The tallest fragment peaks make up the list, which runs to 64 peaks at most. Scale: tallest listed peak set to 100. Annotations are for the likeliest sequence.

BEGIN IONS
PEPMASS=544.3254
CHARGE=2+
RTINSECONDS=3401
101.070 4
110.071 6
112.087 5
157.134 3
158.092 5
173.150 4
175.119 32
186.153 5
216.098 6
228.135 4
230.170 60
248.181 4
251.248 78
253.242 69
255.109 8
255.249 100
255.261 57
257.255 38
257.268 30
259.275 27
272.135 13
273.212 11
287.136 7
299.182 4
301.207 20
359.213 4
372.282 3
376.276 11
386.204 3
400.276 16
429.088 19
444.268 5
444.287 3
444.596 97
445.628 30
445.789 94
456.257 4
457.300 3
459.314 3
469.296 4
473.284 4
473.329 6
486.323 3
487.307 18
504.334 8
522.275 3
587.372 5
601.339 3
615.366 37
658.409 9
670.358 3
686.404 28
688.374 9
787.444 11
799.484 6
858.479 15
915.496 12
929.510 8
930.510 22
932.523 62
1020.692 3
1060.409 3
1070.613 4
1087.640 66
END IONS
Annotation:
101.070	immonium Q
112.087	immonium R-17
158.092	y1-17
175.119	y1
230.170	tag ion
272.135	y2-17
273.212	a1
301.207	b1
372.282	a2
400.276	b2
456.257	y4-17
459.314	a3
469.296	b3-18
473.284	y4
487.307	b3
587.372	a4
601.339	y5
615.366	b4
658.409	a5
670.358	y6-18
686.404	b5
688.374	y6
787.444	y7
799.484	b6
1087.640	parent
Plausible peptides:
1. [+229.1629]-AVSQALNR (very high, 99%)
Modifications: a TMT 6/10/11-plex tag on the N-terminus
Chemical formula: C43[13C]4H83N14[15N]O14
Theoretical neutral mass: 1086.6348 Da
Cleavages seen: 7 of 7
Order not shown by the fragments: none

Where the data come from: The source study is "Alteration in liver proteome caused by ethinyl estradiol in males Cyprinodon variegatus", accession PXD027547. The biological source of the sample is Cyprinodon variegatus. Protein cleavage by trypsin. Acquisition instrument: LTQ Orbitrap Elite.